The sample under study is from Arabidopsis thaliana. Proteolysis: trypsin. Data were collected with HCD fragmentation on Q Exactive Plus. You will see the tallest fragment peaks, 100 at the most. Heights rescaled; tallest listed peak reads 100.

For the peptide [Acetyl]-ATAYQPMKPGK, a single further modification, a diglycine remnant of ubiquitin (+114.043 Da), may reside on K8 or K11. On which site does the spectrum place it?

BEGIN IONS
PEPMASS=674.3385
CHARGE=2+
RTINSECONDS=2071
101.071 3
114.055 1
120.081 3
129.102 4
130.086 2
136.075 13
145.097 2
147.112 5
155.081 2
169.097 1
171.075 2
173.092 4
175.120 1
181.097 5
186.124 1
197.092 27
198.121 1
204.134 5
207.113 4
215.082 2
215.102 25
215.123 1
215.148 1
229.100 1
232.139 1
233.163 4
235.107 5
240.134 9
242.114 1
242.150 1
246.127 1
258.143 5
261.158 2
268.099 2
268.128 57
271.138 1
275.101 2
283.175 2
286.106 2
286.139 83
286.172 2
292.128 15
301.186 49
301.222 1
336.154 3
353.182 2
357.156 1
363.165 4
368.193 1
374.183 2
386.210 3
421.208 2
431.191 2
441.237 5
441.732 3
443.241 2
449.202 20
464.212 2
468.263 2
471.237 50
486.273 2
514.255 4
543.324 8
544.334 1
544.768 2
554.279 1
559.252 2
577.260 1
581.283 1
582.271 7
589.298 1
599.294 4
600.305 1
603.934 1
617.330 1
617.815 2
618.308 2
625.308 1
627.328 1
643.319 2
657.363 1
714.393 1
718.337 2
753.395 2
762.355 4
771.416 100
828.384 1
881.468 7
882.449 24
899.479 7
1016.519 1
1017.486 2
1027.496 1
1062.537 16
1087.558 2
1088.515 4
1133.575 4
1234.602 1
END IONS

The peptide is [Acetyl]-ATAYQPMK[GG]PGK, with the modification on K8. Checked against y1 at 147.112, y2 at 204.134 and y3 at 301.186: K8 fits, no fit for K11.

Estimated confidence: 0.99
Fragment ions: 771.416 = y6, 286.139 = b3, 268.128 = b3-H2O, 471.237 = internal PMK[GG], 301.186 = y3, 197.092 = b2-H2O, 215.102 = b2, 882.449 = y7-NH3, 449.202 = b4, 1062.537 = y8, 292.128 = internal YQ, 136.075 = imm Y, 543.324 = y4, 899.479 = y7, 258.143 = a3, 204.134 = y2, 147.112 = y1, 235.107 = internal AY, 207.113 = internal AY-CO, 173.092 = internal TA, 1133.575 = y9, 599.294 = internal QPMK[GG], 363.165 = internal AYQ, 129.102 = y1-H2O, 441.732 = y7-NH3²⁺, 386.210 = y6²⁺, 336.154 = internal TAY, 101.071 = imm Q, 155.081 = internal PG, 145.097 = internal TA-CO, 464.212 = internal TAYQ, 130.086 = y1-NH3, 617.815 = y10²⁺, 283.175 = y3-H2O, 431.191 = b4-H2O, 374.183 = internal MK[GG], 559.252 = b5-H2O, 421.208 = a4, 186.124 = y2-H2O, 357.156 = internal QPM, 577.260 = b5, 229.100 = internal PM, 625.308 = internal PMK[GG]PG, 114.055 = b1